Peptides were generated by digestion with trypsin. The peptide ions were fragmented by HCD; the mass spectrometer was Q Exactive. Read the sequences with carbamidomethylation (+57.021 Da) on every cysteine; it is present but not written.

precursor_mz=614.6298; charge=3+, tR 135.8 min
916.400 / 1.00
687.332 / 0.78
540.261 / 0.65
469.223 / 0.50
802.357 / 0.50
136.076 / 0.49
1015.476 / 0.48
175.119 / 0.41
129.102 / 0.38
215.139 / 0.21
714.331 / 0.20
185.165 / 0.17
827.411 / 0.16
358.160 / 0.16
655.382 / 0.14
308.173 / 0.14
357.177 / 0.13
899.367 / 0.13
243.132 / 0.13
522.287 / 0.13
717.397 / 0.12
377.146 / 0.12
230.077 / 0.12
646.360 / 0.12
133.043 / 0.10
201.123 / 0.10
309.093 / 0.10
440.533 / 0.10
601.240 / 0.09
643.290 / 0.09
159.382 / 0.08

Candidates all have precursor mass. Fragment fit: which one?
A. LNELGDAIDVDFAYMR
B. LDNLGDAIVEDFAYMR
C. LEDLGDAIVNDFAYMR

Answer: C
Compare the matched b and y ions: 6 for A, 5 for B and 12 for C.

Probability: 0.99
Marked peaks: 136.076 imm(Y) | 175.119 y1 | 215.139 a2 | 230.077 int(ND) | 243.132 b2 | 357.177 int(LGDA) | 358.160 b3 | 377.146 int(NDF) | 469.223 y3 | 540.261 y4 | 643.290 b6 | 687.332 y5 | 714.331 b7 | 802.357 y6 | 827.411 b8 | 899.367 y7-NH3 | 916.400 y7 | 1015.476 y8